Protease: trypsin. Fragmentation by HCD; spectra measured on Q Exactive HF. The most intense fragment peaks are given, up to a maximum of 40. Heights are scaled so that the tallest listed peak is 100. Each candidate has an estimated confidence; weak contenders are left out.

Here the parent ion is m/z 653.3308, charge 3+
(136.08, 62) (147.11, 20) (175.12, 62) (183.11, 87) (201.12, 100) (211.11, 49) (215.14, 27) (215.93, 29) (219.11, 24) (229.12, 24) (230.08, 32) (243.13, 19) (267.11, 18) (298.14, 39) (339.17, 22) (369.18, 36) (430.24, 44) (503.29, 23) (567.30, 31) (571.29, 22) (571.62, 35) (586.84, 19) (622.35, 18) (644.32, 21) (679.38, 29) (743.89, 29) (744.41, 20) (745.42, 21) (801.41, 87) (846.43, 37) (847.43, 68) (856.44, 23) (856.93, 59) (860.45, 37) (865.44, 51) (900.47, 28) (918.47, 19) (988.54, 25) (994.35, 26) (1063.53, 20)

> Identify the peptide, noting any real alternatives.
EVQDENAALKDELEAKR (firm, 99%)

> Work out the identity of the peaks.
175.12 -> y1; 503.29 -> y4; 745.42 -> y6; 860.45 -> y7; 988.54 -> y8; 586.84 -> y10++; 622.35 -> y11++; 679.38 -> y12++; 743.89 -> y13++; 801.41 -> y14++; 865.44 -> y15++; 229.12 -> b2; 856.44 -> y15-H2O++; 856.93 -> y15-NH3++; 211.11 -> b2-H2O; 339.17 -> b3-H2O; 201.12 -> a2; 215.14 -> int EL-CO; 243.13 -> int EL

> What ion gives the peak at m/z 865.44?
The ion at m/z 865.44 is y15++, corresponding to the last 15 residues (QDENAALKDELEAKR), charge 2+.

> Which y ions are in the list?
y1, y4, y6, y7, y8, y10, y11, y12, y13, y14 and y15.